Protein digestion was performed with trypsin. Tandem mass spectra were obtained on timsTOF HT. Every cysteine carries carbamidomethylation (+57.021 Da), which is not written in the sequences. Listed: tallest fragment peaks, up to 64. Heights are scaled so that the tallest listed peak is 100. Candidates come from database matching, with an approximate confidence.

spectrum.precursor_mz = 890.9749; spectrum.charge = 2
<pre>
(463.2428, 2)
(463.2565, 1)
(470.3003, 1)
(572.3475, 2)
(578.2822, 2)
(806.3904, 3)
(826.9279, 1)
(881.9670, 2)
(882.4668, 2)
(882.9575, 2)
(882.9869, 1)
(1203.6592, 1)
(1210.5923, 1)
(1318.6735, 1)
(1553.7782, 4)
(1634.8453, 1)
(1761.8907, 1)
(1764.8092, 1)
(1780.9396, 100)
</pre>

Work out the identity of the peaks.
463.2565 -> y4+, 470.3003 -> b4+, 578.2822 -> y5+, 806.3904 -> y7+, 826.9279 -> y14++, 881.9670 -> precursor-H2O++, 882.4668 -> precursor-NH3++, 1203.6592 -> b10+, 1210.5923 -> y10+, 1318.6735 -> b11+, 1553.7782 -> y13+, 1634.8453 -> b14+, 1780.9396 -> precursor+

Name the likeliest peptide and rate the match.
KVEITFEKLDDNTTK [very strong, 99%]

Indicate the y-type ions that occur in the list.
y4, y5, y7, y10, y13 and y14.

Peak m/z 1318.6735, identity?
m/z 1318.6735 = b11+; the first 11 residues (KVEITFEKLDD), charge 1+.

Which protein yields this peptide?
Activator of HSP90 ATPase (D1632_12810, A0A3M7LAP4), residues 89 to 103.

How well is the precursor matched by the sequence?
Theory gives m/z 890.9700; the error is then +5.5 ppm.